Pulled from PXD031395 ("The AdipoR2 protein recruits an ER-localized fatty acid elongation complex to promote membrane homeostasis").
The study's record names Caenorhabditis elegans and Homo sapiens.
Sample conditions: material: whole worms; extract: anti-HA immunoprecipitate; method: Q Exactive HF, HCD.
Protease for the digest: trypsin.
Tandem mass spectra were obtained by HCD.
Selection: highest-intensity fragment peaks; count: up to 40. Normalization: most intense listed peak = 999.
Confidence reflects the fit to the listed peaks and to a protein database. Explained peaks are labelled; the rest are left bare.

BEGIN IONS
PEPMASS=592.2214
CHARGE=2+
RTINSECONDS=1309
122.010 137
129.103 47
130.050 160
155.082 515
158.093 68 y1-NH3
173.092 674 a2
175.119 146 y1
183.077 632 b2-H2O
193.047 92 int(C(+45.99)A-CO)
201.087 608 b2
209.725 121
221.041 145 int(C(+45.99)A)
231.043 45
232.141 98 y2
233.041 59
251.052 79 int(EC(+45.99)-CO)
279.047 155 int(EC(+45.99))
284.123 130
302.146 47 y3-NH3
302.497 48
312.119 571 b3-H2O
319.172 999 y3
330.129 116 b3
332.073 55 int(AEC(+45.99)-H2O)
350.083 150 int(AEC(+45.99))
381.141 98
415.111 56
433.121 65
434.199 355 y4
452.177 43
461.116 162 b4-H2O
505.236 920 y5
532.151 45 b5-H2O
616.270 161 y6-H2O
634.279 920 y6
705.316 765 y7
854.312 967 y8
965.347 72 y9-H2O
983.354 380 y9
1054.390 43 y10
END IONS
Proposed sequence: EAEC(+45.99)AEADSGR
Conf.: almost certain
Theoretical neutral mass: 1182.4281 Da | Intensity explained: 86% | Observed mass: 1182.428 Da